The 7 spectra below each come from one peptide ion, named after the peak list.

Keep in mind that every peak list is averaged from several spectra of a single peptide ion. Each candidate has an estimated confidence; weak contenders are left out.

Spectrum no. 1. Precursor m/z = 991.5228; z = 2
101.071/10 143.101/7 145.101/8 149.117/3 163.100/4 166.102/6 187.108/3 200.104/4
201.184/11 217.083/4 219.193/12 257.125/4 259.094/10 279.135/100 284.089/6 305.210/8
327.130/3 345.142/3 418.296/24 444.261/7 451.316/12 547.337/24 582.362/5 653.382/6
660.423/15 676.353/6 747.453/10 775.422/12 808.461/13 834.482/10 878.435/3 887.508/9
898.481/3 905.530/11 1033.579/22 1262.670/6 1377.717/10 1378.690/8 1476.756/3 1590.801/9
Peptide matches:
#1 (itraq8)-IELSSAQQTDVNLPY (confident)
Modified residues: an iTRAQ 8-plex tag on the N-terminus
Calculated mass: 1981.0311 Da
Order taken from the database: Q8-T9, P14-Y15
Annotation:
| m/z | ion |
|---|---|
| 279.135 | y2 |
| 418.296 | b1 |
| 547.337 | b2 |
| 660.423 | b3 |
| 747.453 | b4 |
| 834.482 | b5 |
| 905.530 | b6 |
| 1033.579 | b7 |
| 1262.670 | b9 |
| 1377.717 | b10 |
| 1476.756 | b11 |
| 1590.801 | b12 |
| 887.508 | b6-H2O |
| 200.104 | int(AQ) |
| 217.083 | int(TD) |
| 257.125 | int(QQ) |
| 327.130 | int(QTD-H2O) |
| 345.142 | int(QTD) |
| 101.071 | imm(Q) |
| 305.210 | tag ion |

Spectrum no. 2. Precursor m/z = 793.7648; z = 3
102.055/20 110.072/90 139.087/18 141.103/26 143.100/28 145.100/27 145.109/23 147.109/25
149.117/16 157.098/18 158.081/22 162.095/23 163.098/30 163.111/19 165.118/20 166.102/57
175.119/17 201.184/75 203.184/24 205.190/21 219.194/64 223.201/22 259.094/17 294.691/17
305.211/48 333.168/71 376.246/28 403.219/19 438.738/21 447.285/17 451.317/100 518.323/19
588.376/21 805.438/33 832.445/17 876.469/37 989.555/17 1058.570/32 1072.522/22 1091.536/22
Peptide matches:
#1 (itraq8)-AAATGEALSLVC(cam)VDEHK(itraq8) (confident)
Modified residues: an iTRAQ 8-plex tag on the N-terminus, carbamidomethylation on C12 and an iTRAQ 8-plex tag on K17
Calculated mass: 2378.2725 Da
Order taken from the database: T4-E6, S9-V11, C12-V13, D14-E15
Annotation:
| m/z | ion |
|---|---|
| 451.317 | y1 |
| 588.376 | y2 |
| 294.691 | y2++ |
| 832.445 | y4 |
| 1091.536 | y6 |
| 376.246 | b1 |
| 447.285 | b2 |
| 518.323 | b3 |
| 805.438 | b6 |
| 876.469 | b7 |
| 989.555 | b8 |
| 1058.570 | b9-H2O |
| 102.055 | imm(E) |
| 110.072 | imm(H) |
| 305.211 | tag ion |

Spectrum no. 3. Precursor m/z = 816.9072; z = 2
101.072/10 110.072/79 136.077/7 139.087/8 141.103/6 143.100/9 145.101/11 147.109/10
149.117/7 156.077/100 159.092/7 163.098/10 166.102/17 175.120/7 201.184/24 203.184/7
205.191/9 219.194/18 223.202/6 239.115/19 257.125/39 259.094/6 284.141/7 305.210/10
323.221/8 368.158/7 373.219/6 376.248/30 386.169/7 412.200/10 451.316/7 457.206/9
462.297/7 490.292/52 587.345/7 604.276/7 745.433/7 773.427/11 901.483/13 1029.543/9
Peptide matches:
#1 (itraq8)-ANPWQQFAETH (confident)
Modified residues: an iTRAQ 8-plex tag on the N-terminus
Calculated mass: 1631.7999 Da
Order taken from the database: none
Annotation:
| m/z | ion |
|---|---|
| 156.077 | y1 |
| 257.125 | y2 |
| 386.169 | y3 |
| 457.206 | y4 |
| 604.276 | y5 |
| 376.248 | b1 |
| 490.292 | b2 |
| 587.345 | b3 |
| 773.427 | b4 |
| 901.483 | b5 |
| 1029.543 | b6 |
| 239.115 | y2-H2O |
| 368.158 | y3-H2O |
| 462.297 | a2 |
| 745.433 | a4 |
| 284.141 | int(PW) |
| 412.200 | int(PWQ) |
| 101.072 | imm(Q) |
| 110.072 | imm(H) |
| 159.092 | imm(W) |
| 305.210 | tag ion |

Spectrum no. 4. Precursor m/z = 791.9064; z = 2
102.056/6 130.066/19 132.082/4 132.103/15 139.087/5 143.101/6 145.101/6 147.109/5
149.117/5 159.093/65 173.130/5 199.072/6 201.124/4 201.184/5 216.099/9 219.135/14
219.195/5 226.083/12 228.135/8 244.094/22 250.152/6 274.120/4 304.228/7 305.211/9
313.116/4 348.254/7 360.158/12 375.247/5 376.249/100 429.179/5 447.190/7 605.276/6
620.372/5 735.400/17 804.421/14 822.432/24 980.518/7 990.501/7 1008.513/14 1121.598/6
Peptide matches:
#1 (itraq8)-APFDSWLNESL (confident)
Modified residues: an iTRAQ 8-plex tag on the N-terminus
Calculated mass: 1581.7982 Da
Order taken from the database: P2-F3, N8-E9
Annotation:
| m/z | ion |
|---|---|
| 132.103 | y1 |
| 219.135 | y2 |
| 376.249 | b1 |
| 620.372 | b3 |
| 735.400 | b4 |
| 822.432 | b5 |
| 1008.513 | b6 |
| 1121.598 | b7 |
| 201.124 | y2-H2O |
| 804.421 | b5-H2O |
| 990.501 | b6-H2O |
| 348.254 | a1 |
| 980.518 | a6 |
| 216.099 | int(NE-CO) |
| 226.083 | int(NE-H2O) |
| 228.135 | int(LN) |
| 244.094 | int(NE) |
| 274.120 | int(SW) |
| 360.158 | int(PFD) |
| 447.190 | int(PFDS) |
| 102.056 | imm(E) |
| 159.093 | imm(W) |
| 305.211 | tag ion |

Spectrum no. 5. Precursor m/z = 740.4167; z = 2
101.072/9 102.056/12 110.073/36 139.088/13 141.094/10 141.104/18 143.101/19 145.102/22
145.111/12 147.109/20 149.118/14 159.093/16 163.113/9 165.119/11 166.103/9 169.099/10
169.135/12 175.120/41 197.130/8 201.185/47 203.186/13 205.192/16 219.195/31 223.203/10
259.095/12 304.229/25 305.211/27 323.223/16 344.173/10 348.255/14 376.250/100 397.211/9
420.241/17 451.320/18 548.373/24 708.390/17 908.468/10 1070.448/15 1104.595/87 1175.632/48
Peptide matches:
#1 (itraq8)-APVAESFIWR (fairly confident)
Modified residues: an iTRAQ 8-plex tag on the N-terminus
Calculated mass: 1478.8189 Da
Order taken from the database: P2-V3, A4-E5, S6-W9
Annotation:
| m/z | ion |
|---|---|
| 175.120 | y1 |
| 708.390 | y5 |
| 908.468 | y7 |
| 1104.595 | y9 |
| 376.250 | b1 |
| 344.173 | y2-NH3 |
| 348.255 | a1 |
| 397.211 | int(PVAE) |
| 102.056 | imm(E) |
| 159.093 | imm(W) |
| 305.211 | tag ion |

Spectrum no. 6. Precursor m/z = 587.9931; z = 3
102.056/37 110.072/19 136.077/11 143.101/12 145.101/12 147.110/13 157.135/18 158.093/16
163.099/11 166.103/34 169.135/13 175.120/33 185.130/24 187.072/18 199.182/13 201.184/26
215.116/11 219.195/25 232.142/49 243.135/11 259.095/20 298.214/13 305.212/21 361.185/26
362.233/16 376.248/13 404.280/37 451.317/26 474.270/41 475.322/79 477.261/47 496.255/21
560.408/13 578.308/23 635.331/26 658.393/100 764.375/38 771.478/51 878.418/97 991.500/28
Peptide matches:
#1 (itraq8)-GN(deam)TGENLLALLEGR (confident)
Modified residues: an iTRAQ 8-plex tag on the N-terminus and deamidation on N2
Calculated mass: 1760.9575 Da
Order taken from the database: A9-L10
Annotation:
| m/z | ion |
|---|---|
| 175.120 | y1 |
| 232.142 | y2 |
| 361.185 | y3 |
| 474.270 | y4 |
| 658.393 | y6 |
| 771.478 | y7 |
| 362.233 | b1 |
| 477.261 | b2 |
| 578.308 | b3 |
| 635.331 | b4 |
| 764.375 | b5 |
| 878.418 | b6 |
| 991.500 | b7 |
| 158.093 | y1-NH3 |
| 215.116 | y2-NH3 |
| 157.135 | int(LA-CO) |
| 185.130 | int(LA) |
| 187.072 | int(GE) |
| 243.135 | int(LE) |
| 298.214 | int(LLA) |
| 102.056 | imm(E) |
| 305.212 | tag ion |

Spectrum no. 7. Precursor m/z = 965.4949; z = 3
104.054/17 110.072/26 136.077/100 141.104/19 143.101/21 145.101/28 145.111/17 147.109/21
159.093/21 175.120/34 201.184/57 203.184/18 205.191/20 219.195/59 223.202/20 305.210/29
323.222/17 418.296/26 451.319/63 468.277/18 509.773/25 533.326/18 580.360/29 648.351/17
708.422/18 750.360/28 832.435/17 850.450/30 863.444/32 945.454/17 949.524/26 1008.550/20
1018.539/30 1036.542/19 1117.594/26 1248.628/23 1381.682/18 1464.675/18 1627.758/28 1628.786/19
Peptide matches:
#1 (itraq8)-IDDTTVSVMDFTSGLNWQEK(itraq8) (confident)
Modified residues: an iTRAQ 8-plex tag on the N-terminus and an iTRAQ 8-plex tag on K20
Calculated mass: 2893.4629 Da
Order taken from the database: V8-D10, F11-L15, N16-W17
Annotation:
| m/z | ion |
|---|---|
| 451.319 | y1 |
| 580.360 | y2 |
| 708.422 | y3 |
| 1008.550 | y5 |
| 418.296 | b1 |
| 533.326 | b2 |
| 648.351 | b3 |
| 850.450 | b5 |
| 949.524 | b6 |
| 1036.542 | b7 |
| 1381.682 | b10 |
| 832.435 | b5-H2O |
| 1018.539 | b7-H2O |
| 1117.594 | b8-H2O |
| 1248.628 | b9-H2O |
| 104.054 | imm(M) |
| 159.093 | imm(W) |
| 305.210 | tag ion |

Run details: Species sampled: Escherichia coli. Dissociation method: HCD.